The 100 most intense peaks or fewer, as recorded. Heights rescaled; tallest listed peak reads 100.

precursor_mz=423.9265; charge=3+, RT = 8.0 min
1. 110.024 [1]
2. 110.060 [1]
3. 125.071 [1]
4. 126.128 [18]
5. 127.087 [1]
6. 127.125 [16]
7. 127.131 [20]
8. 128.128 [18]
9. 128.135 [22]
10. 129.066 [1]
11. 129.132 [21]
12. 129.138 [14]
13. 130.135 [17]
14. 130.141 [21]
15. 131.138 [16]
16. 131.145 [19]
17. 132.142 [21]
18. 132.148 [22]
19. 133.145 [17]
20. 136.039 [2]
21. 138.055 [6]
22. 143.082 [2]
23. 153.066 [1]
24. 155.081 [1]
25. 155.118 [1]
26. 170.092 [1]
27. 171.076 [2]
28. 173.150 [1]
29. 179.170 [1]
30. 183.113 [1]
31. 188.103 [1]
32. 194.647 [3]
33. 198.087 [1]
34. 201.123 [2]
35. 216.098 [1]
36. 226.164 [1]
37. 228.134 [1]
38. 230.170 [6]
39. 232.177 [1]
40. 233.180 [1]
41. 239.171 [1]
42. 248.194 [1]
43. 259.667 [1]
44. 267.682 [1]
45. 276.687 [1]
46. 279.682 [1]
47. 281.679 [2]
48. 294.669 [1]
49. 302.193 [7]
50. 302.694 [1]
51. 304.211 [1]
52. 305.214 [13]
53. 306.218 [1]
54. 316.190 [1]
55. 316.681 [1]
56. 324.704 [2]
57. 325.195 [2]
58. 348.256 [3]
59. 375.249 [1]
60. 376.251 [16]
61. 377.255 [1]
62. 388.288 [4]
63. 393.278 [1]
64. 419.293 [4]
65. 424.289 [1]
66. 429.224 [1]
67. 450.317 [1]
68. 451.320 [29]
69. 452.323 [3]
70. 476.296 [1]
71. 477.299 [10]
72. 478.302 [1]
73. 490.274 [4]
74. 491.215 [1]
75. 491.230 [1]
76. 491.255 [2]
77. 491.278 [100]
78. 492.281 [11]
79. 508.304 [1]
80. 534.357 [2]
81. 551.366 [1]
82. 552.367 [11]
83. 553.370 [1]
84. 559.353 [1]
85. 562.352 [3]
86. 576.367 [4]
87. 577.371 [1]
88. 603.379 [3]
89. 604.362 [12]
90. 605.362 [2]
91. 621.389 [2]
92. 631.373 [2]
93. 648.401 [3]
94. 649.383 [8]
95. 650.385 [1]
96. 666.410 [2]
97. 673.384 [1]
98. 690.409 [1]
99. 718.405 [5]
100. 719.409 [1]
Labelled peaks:
  451.32 y(1) +K(+304.21)
  226.16 y(1)++
  666.41 y(4) +SAG
  491.28 b(2) +(+304.21)-DA
  604.36 b(3) +I
  562.35 y(3)-NH3
  281.68 y(3)-NH3++
  648.40 y(4)-H2O
  649.38 y(4)-NH3
  324.70 y(4)-H2O++
  325.20 y(4)-NH3++
  673.38 b(4)-H2O
  576.37 a(3)
  129.07 int AG
  183.11 int IS-H2O
  198.09 int SAG-H2O
  201.12 int IS
  216.10 int SAG
  305.21 tag ion
  126.13 reporter ion
  127.13 reporter ion
  127.13 reporter ion
  128.13 reporter ion
  128.14 reporter ion
  129.13 reporter ion
  129.14 reporter ion
  130.14 reporter ion
  130.14 reporter ion
  131.14 reporter ion
  131.15 reporter ion
  132.14 reporter ion
  132.15 reporter ion
  133.15 reporter ion
  306.22 tag ion iso1
  452.32 y(1) iso1
  492.28 b(2) iso1
  577.37 a(3) iso1
  605.36 b(3) iso1
  650.39 y(4)-NH3 iso1
Putative peptide: (+304.21)-DAISAGK(+304.21)
How sure: medium
Neutral mass: 1268.758 Da

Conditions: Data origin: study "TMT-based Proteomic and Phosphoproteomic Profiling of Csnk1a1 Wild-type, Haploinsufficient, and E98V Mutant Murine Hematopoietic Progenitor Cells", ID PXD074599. The biological source of the sample is Mus musculus. Sample details: material: hematopoietic progenitor cells; extract: total proteome; mixed genotypes: Csnk1a1 wild type, heterozygous floxed, haploinsufficient, E98V mutant; fraction: 28. For digestion, trypsin was used. The peptide ions were fragmented by HCD; the mass spectrometer was Orbitrap Exploris 480.